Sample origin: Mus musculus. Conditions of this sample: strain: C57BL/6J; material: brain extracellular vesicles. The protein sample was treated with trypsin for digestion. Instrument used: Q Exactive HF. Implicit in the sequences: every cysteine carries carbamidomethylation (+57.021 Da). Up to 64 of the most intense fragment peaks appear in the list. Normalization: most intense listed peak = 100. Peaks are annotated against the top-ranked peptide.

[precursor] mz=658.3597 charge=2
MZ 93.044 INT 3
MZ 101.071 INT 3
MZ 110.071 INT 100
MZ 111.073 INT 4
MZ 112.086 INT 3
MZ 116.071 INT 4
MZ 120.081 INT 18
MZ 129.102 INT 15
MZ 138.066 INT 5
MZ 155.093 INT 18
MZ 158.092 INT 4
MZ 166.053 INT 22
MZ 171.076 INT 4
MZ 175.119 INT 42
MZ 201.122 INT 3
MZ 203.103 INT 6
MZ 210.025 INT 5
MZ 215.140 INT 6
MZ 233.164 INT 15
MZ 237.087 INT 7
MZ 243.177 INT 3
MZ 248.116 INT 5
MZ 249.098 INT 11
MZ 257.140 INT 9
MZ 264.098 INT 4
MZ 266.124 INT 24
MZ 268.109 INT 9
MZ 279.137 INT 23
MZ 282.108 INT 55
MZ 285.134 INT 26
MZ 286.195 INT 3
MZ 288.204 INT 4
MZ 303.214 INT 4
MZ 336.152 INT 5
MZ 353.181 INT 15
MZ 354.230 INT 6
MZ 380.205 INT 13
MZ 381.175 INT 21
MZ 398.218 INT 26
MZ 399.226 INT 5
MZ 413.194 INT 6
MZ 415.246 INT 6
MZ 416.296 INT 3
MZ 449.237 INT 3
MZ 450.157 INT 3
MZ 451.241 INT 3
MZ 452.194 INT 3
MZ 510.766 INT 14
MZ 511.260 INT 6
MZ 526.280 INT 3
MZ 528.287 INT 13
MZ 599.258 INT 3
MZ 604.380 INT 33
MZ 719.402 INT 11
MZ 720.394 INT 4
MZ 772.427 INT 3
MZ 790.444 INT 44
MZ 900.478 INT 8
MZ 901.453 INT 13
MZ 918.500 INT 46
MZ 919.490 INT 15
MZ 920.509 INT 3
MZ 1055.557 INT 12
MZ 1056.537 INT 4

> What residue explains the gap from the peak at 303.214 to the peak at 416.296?
Measured gap 113.082 versus residue mass 113.084: a match to leucine or isoleucine (L/I).

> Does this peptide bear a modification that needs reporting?
No, none.

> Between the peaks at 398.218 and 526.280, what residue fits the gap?
A residue mass of 128.059, that of glutamine (Q), matches the observed gap of 128.062.

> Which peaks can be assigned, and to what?
175.119 [y1+ +R], 303.214 [y2+ +K], 416.296 [y3+ +L], 604.380 [y5+ +TS], 719.402 [y6+ +D], 790.444 [y7+ +A], 918.500 [y8+ +Q], 1055.557 [y9+ +H], 528.287 [y9++], 398.218 [b3+ +IFH], 526.280 [b4+ +Q], 158.092 [y1-NH3+], 772.427 [y7-H2O+], 900.478 [y8-H2O+], 451.241 [y8-NH3++], 380.205 [b3-H2O+], 233.164 [a2+], 201.122 [internal-SL], 257.140 [internal-FH-CO], 266.124 [internal-HQ], 285.134 [internal-FH], 413.194 [internal-FHQ], 101.071 [Imm-Q], 110.071 [Imm-H], 112.086 [Imm-R-NH3], 120.081 [Imm-F], 111.073 [Imm-H isotope]

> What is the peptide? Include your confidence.
  IFHQADTSLKR, secure

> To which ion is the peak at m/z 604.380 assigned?
The peak at m/z 604.380 comes from y5+, that is, the last 5 residues (TSLKR), charge 1+.